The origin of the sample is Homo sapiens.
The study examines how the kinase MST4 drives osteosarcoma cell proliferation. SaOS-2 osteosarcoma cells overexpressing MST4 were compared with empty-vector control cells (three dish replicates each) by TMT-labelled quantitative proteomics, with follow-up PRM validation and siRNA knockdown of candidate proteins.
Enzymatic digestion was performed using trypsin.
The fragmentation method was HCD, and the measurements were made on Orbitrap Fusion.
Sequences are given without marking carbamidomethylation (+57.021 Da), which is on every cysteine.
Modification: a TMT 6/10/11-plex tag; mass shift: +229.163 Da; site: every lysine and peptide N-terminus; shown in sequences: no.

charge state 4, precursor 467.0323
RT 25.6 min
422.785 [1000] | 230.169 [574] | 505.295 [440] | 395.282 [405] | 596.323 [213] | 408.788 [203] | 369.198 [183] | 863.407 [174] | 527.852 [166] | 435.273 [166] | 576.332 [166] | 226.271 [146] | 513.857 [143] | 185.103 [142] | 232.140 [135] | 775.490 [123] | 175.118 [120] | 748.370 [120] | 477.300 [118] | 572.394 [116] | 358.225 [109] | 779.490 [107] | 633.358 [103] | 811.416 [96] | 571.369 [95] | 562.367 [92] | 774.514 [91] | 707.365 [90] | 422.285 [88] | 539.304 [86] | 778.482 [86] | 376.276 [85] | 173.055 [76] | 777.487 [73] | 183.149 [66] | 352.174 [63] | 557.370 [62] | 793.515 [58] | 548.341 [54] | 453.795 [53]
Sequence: VTGKPISQGGIHGR (prob. 99%)
Modified residues: only the fixed ones
Chemical formula: C76[13C]8H143N23[15N]2O22
Bonds covered: 8 of 13
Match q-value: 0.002
Neutral mass: 1864.100 Da
Peptide ends: one end was not made by the enzyme
Order not fixed by the main ion series: V1-K4, P5-I6, G10-I11
Peak identities:
422.785 [1000] b4 2+ | 230.169 [574] whole tag | 505.295 [440] none | 395.282 [405] none | 596.323 [213] y6 | 408.788 [203] none | 369.198 [183] y3 | 863.407 [174] none | 527.852 [166] b6 2+ | 435.273 [166] none | 576.332 [166] none | 226.271 [146] none | 513.857 [143] none | 185.103 [142] y3 2+ | 232.140 [135] y2 | 775.490 [123] none | 175.118 [120] y1 | 748.370 [120] none | 477.300 [118] none | 572.394 [116] none | 358.225 [109] none | 779.490 [107] none | 633.358 [103] none | 811.416 [96] y8 | 571.369 [95] b7 2+ | 562.367 [92] b7-H2O 2+ | 774.514 [91] none | 707.365 [90] none | 422.285 [88] none | 539.304 [86] y5 | 778.482 [86] none | 376.276 [85] none | 173.055 [76] none | 777.487 [73] none | 183.149 [66] none | 352.174 [63] y3-NH3 | 557.370 [62] none | 793.515 [58] none | 548.341 [54] none | 453.795 [53] none